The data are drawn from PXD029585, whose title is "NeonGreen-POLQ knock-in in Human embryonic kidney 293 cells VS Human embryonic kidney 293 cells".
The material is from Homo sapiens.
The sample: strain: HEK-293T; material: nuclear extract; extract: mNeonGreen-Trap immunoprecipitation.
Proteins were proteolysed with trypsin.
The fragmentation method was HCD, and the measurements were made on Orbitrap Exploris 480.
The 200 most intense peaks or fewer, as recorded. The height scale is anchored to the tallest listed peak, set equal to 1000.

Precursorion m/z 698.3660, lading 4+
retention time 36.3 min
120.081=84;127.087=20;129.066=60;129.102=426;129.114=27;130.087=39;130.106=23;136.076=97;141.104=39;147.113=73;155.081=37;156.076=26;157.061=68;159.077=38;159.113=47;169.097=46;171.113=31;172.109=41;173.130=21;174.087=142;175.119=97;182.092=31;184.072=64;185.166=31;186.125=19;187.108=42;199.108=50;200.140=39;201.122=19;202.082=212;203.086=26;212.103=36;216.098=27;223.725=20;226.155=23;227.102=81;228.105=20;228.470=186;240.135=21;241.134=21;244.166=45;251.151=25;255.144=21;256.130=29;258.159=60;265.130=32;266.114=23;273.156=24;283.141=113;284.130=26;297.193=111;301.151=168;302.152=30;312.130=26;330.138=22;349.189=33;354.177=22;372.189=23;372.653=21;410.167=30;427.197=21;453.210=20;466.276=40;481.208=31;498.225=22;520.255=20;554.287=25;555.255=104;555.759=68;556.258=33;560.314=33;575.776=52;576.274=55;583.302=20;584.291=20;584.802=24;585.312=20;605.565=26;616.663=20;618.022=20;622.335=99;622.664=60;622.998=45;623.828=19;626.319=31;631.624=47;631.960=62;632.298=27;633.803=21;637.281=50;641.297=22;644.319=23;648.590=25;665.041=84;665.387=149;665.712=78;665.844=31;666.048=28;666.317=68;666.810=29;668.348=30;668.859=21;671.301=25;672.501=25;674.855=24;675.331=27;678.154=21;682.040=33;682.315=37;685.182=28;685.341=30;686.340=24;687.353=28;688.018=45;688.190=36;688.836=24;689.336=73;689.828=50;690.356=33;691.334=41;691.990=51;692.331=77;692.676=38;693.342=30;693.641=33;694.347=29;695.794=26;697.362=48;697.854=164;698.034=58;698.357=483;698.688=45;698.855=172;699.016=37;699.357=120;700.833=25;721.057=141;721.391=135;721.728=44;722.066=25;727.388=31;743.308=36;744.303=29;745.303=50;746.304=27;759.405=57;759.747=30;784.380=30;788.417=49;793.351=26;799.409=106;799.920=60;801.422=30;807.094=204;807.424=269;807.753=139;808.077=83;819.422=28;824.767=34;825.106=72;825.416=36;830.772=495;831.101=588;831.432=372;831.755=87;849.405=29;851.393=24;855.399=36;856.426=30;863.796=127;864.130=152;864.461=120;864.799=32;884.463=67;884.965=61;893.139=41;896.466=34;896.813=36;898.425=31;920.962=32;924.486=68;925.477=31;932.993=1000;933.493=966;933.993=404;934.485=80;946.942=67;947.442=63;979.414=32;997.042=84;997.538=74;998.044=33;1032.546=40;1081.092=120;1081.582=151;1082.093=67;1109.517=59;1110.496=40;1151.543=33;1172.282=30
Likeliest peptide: NSVAGSNPAKPGLGSPGRYSPVHGSQLR (90%)
Modified residues: none
Chemical formula: C119H192N40O38
Calculated mass: 2789.4321 Da
Error: +1.0 ppm
Species: Homo sapiens
Measured neutral mass: 2789.435 Da
Peak labels: internal PG-CO = 127.09; internal AG = 129.07; imm. R = 129.11; imm. Y = 136.08; internal PA-CO = 141.10; internal PG = 155.08; internal SV-CO = 159.11; internal PA = 169.10; internal VA = 171.11; a2 = 174.09; y1 = 175.12; b2-H2O = 184.07; internal SV = 187.11; internal AK = 200.14; b2 = 202.08; b2 13C = 203.09; internal NP = 212.10; internal SQ = 216.10; internal KP = 226.16; a3 = 273.16; b3-H2O = 283.14; internal PAK = 297.19; b3 = 301.15; b3 13C = 302.15; internal AGSN = 330.14; y6++ = 349.19; b4-H2O = 354.18; b4 = 372.19; b6-H2O = 498.23; y5 = 560.31; y18+++ = 622.34; y18+++ 13C = 622.66; y18+++ 13C2 = 623.00; y19+++ = 665.04; y21+++ = 721.06; y21+++ 13C = 721.39; y21+++ 13C2 = 721.73; y21+++ 13C3 = 722.07; y13++ = 727.39; y15++ = 799.41; y24+++ = 807.09; y24+++ 13C = 807.42; y24+++ 13C2 = 807.75; y25+++ = 830.77; y25+++ 13C = 831.10; y25+++ 13C2 = 831.43; y26+++ = 863.80; y26+++ 13C = 864.13; y26+++ 13C2 = 864.46; y26+++ 13C3 = 864.80; y17++ = 884.46; y17++ 13C = 884.97; y18-NH3++ = 924.49; y18++ = 932.99; y18++ 13C = 933.49; y18++ 13C2 = 933.99; y19++ = 997.04; y19++ 13C = 997.54; y19++ 13C2 = 998.04; y20++ = 1032.55; y21++ = 1081.09